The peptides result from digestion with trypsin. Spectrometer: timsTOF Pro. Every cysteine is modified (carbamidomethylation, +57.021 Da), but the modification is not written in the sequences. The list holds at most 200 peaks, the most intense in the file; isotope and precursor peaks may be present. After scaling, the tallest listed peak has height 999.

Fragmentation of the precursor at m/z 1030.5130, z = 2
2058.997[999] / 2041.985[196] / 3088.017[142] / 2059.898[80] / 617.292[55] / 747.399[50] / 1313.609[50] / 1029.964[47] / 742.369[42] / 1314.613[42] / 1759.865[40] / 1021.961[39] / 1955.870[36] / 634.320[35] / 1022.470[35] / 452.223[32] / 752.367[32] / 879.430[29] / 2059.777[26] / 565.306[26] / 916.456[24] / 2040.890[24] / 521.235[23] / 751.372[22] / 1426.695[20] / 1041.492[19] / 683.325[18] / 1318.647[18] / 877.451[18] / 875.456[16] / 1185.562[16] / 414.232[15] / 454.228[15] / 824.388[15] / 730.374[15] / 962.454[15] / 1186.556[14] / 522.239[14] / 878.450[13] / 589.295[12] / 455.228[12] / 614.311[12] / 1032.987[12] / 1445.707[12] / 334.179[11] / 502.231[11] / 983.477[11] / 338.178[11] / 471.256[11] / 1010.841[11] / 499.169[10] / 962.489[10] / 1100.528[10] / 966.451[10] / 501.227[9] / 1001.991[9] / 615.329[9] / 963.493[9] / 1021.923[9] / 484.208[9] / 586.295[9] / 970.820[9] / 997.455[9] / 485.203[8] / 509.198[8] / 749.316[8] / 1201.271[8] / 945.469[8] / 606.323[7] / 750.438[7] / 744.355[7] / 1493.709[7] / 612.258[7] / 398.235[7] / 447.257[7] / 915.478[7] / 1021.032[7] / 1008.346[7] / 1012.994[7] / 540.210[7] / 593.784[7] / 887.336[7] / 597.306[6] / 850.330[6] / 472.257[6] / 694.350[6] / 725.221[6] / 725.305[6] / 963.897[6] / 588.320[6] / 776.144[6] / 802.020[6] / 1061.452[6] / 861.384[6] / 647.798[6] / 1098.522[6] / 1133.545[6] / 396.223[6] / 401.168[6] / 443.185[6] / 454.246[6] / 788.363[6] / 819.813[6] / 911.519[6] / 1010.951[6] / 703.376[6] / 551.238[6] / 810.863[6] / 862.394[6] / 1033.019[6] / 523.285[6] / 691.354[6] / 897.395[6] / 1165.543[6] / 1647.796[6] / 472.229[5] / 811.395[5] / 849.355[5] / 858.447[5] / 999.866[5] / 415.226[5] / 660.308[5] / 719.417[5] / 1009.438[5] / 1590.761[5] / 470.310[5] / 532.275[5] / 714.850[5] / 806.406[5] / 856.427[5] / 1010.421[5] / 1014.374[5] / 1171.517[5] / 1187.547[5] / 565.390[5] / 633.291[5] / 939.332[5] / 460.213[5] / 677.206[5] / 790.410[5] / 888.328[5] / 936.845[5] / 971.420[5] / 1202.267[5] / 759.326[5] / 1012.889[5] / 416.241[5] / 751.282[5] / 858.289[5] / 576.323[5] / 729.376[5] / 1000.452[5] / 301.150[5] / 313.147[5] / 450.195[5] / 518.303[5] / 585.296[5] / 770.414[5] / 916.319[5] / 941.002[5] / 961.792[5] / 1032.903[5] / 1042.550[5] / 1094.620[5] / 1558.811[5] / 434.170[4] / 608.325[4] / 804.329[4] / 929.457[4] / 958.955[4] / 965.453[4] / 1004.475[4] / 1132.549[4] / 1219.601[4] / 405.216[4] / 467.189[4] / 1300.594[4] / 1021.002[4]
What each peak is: 338.18: y2 +YR, 452.22: y3 +N, 565.31: y4 +L, 1041.49: y8, 1098.52: y9 +G, 1185.56: y10 +S, 1313.61: y11 +Q, 1426.70: y12 +L, 1759.87: y15 +IGY, 301.15: b3 +QTA, 414.23: b4 +I, 471.26: b5 +G, 634.32: b6 +Y, 747.40: b7 +L, 875.46: b8 +Q, 962.49: b9 +S, 396.22: b4-H2O, 454.23: b5-NH3, 617.29: b6-NH3, 730.37: b7-NH3, 945.47: b9-NH3, 1165.54: b11-NH3, 1590.76: b15-H2O, 606.32: a6, 472.26: b5 M+1, 963.49: b9 M+1, 1186.56: y10 M+1, 1314.61: y11 M+1
Candidates, best first:
1) QTAIGYLQSGYQGQLNYR: almost certain, 99%
Theoretical neutral mass: 2059.0123 Da; Explained intensity: 17%; Bonds covered: 11 of 17; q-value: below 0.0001; Precursor neutral mass: 2059.011 Da; Order not shown by the fragments: Q1-A3, Y11-Q14, Y17-R18